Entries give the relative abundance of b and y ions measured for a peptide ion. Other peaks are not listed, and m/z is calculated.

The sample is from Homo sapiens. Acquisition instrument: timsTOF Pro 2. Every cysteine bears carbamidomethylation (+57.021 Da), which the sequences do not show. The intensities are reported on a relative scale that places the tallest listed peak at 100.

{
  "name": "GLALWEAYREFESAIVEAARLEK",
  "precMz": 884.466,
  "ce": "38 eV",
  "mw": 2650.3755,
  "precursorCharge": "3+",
  "ions": {"545.341": [72.17, "y4+"],"593.843": [74.41, "y11++"],"595.304": [84.96, "b10++"],"616.378": [66.89, "y5+"],"687.415": [96.24, "y6+"],"741.393": [71.44, "b7+"],"776.875": [75.93, "b13++"],"796.420": [77.44, "y14++"],"816.457": [56.40, "y7+"],"868.936": [50.39, "b15++"],"874.471": [61.67, "y15++"],"904.456": [41.36, "b8+"],"915.526": [59.38, "y8+"],"956.002": [100.00, "y16++"],"991.521": [79.69, "y17++"],"1056.042": [89.45, "y18++"],"1060.557": [57.91, "b9+"],"1149.082": [96.24, "y19++"],"1189.600": [54.15, "b10+"],"1241.142": [49.63, "y21++"],"1253.142": [70.65, "b22++"],"1336.668": [66.16, "b11+"]}
}

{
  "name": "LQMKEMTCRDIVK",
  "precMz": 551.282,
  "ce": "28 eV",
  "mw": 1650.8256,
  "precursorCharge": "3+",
  "ions": {"242.150": [100.00, "b2+"],"359.265": [69.58, "y3+"],"511.760": [81.88, "y8++"],"630.328": [44.21, "b5+"],"640.328": [99.27, "y10++"],"647.291": [65.23, "b10++"],"703.833": [56.54, "b11++"],"705.849": [57.96, "y11++"],"753.367": [44.92, "b12++"],"761.368": [93.46, "b6+"],"769.878": [94.19, "y12++"],"1151.555": [29.71, "y9+"],"1406.659": [55.08, "b11+"]}
}

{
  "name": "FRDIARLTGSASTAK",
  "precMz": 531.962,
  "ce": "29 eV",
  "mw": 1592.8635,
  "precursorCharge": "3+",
  "ions": {"406.230": [15.28, "y4+"],"419.204": [21.80, "b3+"],"436.759": [26.32, "b7++"],"477.267": [22.80, "y5+"],"515.793": [31.08, "b9++"],"531.799": [24.06, "y11++"],"532.288": [100.00, "b4+"],"559.309": [25.07, "b10++"],"564.299": [20.06, "y6+"],"588.341": [34.33, "y12++"],"594.828": [52.64, "b11++"],"621.320": [10.28, "y7+"],"638.344": [62.65, "b12++"],"645.854": [37.60, "y13++"],"688.868": [68.65, "b13++"],"722.368": [24.32, "y8+"],"724.386": [44.87, "b14++"],"835.452": [20.06, "y9+"],"1275.680": [20.56, "b12+"]}
}

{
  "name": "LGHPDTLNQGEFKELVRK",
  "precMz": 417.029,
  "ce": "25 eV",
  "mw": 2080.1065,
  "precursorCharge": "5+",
  "ions": {"402.282": [88.77, "y3+"],"515.366": [100.00, "y4+"],"520.251": [62.26, "b5+"],"621.299": [41.85, "b6+"],"644.409": [87.74, "y5+"],"734.383": [45.92, "b7+"],"772.504": [72.46, "y6+"],"919.572": [64.31, "y7+"]}
}

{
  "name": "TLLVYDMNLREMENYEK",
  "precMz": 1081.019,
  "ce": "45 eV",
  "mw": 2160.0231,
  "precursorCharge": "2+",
  "ions": {"328.223": [100.00, "b3+"],"427.292": [53.17, "b4+"],"439.219": [86.47, "y3+"],"682.304": [71.19, "y5+"],"705.382": [53.17, "b6+"],"1098.488": [54.05, "y8+"],"1211.573": [8.11, "y9+"],"1571.683": [48.66, "y12+"]}
}

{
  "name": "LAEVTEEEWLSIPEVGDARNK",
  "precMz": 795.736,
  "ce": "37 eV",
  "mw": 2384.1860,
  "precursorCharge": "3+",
  "ions": {"314.171": [87.11, "b3+"],"380.209": [41.02, "y7++"],"413.239": [16.61, "b4+"],"488.294": [19.67, "y4+"],"493.257": [37.96, "y9++"],"514.287": [43.73, "b5+"],"549.799": [90.53, "y10++"],"593.315": [42.04, "y11++"],"643.330": [23.73, "b6+"],"649.857": [70.51, "y12++"],"660.342": [41.70, "y6+"],"742.896": [35.94, "y13++"],"759.411": [15.59, "y7+"],"772.372": [22.38, "b7+"],"807.418": [29.83, "y14++"],"871.939": [84.77, "y15++"],"888.453": [34.23, "y8+"],"901.415": [23.73, "b8+"],"936.460": [41.70, "y16++"],"985.506": [60.35, "y9+"],"986.984": [100.00, "y17++"],"1036.518": [31.86, "y18++"],"1087.494": [15.59, "b9+"],"1098.590": [23.73, "y10+"],"1101.040": [87.45, "y19++"],"1136.558": [21.69, "y20++"],"1185.622": [18.64, "y11+"],"1287.610": [19.67, "b11+"]}
}

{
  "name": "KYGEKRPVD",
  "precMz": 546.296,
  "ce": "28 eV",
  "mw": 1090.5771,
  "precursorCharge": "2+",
  "ions": {"292.166": [58.54, "b2+"],"486.267": [61.28, "y4+"],"614.362": [78.37, "y5+"],"800.426": [100.00, "y7+"],"963.489": [41.43, "y8+"]}
}

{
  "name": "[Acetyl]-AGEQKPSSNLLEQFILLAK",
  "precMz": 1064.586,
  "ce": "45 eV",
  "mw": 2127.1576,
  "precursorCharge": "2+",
  "ions": {"300.119": [34.28, "b3+"],"331.234": [74.80, "y3+"],"428.178": [65.72, "b4+"],"556.273": [58.74, "b5+"],"557.402": [54.54, "y5+"],"704.471": [45.46, "y6+"],"961.572": [100.00, "y8+"],"1054.516": [34.96, "b10+"],"1074.656": [39.87, "y9+"],"1167.600": [40.55, "b11+"],"1301.783": [7.69, "y11+"],"1424.702": [26.56, "b13+"]}
}